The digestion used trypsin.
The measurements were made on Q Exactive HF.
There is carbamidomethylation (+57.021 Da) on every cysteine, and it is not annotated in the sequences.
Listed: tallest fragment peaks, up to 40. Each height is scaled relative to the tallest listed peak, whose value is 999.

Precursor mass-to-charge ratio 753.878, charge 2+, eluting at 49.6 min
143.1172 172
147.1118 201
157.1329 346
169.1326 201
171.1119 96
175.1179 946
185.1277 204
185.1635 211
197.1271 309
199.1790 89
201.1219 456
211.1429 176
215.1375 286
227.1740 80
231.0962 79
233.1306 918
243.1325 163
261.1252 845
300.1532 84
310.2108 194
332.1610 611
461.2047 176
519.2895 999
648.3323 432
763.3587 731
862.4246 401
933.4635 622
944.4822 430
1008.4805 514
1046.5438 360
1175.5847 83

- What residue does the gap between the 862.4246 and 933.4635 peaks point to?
  Here the gap is 71.0389, a match for alanine (A) with its residue mass of 71.0371.

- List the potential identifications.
  1. M[+15.9949]LAELAVN[+0.9840]EPAGFK - 0.99

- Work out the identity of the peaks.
  143.1172  int. AV-CO
147.1118  y1
157.1329  int. LA-CO
171.1119  int. AV
185.1277  int. LA
197.1271  b2-CH4SO
215.1375  int. EL-CO
233.1306  a2
243.1325  int. EL
261.1252  b2
332.1610  b3
461.2047  b4
519.2895  y5
648.3323  y6
763.3587  y7
862.4246  y8
933.4635  y9
1046.5438  y10
1175.5847  y11

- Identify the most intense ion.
  The ion y5 gives the peak at m/z 519.2895; it corresponds to the last 5 residues (PAGFK), charge 1+.